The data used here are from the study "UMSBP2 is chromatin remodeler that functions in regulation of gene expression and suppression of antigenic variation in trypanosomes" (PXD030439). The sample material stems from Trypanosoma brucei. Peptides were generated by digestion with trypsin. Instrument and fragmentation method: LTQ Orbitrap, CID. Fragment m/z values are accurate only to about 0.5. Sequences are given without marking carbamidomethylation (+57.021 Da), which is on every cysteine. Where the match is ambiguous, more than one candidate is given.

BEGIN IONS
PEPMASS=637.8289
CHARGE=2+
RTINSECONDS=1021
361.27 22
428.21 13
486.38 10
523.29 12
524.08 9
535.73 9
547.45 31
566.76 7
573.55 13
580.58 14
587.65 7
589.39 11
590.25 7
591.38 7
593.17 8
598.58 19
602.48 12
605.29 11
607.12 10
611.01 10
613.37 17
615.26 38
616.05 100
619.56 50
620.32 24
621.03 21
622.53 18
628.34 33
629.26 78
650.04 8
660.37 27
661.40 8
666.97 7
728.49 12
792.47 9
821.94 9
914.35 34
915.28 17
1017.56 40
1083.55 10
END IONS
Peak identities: 361.27 y3 +VSR, 547.45 y5 +GE, 660.37 y6 +I, 1017.56 y9 +NNE, 587.65 y10++ +R, 486.38 b4, 615.26 b5 +E, 728.49 b6 +I, 914.35 b8 +GE, 1083.55 b10-NH3, 629.26 p-H2O++, 661.40 y6 isotope, 915.28 b8 isotope
Assignment: TRNNEIGEVSR - 99%
Modifications: none
Formula: C50H87N19O20
Theoretical neutral mass: 1273.6375 Da
Share of listed intensity explained: 42%
Source protein: RNA-binding protein, putative (Tb09.211.0560, Q38EA2)
Protein's organism: Trypanosoma brucei
Observed mass: 1273.643 Da